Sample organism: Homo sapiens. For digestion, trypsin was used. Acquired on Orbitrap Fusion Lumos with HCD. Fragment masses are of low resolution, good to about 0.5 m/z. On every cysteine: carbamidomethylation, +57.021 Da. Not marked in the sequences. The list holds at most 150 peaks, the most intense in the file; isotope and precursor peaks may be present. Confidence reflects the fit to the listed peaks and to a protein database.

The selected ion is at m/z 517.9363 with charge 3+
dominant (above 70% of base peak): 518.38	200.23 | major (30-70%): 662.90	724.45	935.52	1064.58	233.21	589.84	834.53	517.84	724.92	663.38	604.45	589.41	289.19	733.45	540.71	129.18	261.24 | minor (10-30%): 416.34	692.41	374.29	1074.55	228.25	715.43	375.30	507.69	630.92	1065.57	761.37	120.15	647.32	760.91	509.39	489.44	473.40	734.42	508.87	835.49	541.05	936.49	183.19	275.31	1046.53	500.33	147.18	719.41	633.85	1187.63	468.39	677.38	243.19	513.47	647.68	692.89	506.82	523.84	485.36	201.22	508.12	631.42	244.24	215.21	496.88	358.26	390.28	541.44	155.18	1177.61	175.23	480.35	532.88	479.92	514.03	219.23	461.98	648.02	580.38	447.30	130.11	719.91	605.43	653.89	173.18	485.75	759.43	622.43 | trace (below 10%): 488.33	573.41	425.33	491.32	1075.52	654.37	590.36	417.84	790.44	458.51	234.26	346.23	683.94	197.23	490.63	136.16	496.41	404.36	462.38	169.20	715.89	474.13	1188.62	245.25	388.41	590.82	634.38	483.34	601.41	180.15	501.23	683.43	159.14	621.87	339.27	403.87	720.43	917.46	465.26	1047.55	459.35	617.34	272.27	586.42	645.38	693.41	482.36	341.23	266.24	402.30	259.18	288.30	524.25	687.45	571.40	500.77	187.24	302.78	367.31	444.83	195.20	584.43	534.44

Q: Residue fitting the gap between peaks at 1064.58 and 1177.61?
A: The match is leucine or isoleucine (L/I): gap 113.03, residue mass 113.08.

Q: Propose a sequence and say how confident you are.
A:
1. NLM(ox)IETTEDTIKK, probability 0.99

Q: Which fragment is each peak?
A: [(147.18, "y1"), (275.31, "y2"), (388.41, "y3"), (489.44, "y4"), (604.45, "y5"), (302.78, "y5++"), (733.45, "y6"), (367.31, "y6++"), (834.53, "y7"), (417.84, "y7++"), (935.52, "y8"), (468.39, "y8++"), (1064.58, "y9"), (1177.61, "y10"), (589.41, "y10++"), (662.90, "y11++"), (719.41, "y12++"), (228.25, "b2"), (488.33, "b4"), (617.34, "b5"), (129.18, "y1-H2O"), (586.42, "y5-H2O"), (200.23, "a2"), (605.43, "y5 M+1"), (734.42, "y6 M+1"), (835.49, "y7 M+1"), (936.49, "y8 M+1"), (1065.57, "y9 M+1")]

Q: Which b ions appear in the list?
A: b2, b4 and b5.

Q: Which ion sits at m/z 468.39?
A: Ion: y8++. m/z: 468.39. Corresponds to the last 8 residues (TTEDTIKK), charge 2+.